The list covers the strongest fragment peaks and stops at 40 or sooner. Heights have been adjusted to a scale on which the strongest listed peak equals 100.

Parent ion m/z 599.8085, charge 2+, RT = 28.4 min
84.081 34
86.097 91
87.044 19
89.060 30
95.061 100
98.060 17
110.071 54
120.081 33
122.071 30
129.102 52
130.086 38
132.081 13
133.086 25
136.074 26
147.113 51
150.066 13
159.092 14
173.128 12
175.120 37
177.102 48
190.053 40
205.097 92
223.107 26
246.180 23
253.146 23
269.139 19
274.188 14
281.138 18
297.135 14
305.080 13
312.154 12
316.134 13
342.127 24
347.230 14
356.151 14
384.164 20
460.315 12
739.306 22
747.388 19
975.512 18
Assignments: 84.081 (K-NH3 immonium) | 86.097 (L/I immonium) | 110.071 (H immonium) | 120.081 (F immonium) | 129.102 (y_1-H2O) | 130.086 (y_1-NH3) | 147.113 (y_1) | 246.180 (y_2) | 347.230 (y_3) | 460.315 (y_4) | 739.306 (b_6)
What it could be:
#1 [Delta:H(2)C(2)]-HFSPEDLTVK (35%)

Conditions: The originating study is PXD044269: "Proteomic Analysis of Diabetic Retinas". Derived from Mus musculus. Recorded for this sample: strain: C57BL/6J; material: retina; extract: global proteome (no glycan enrichment). Digestion: trypsin. Instrument and fragmentation method: LTQ Orbitrap Velos, HCD.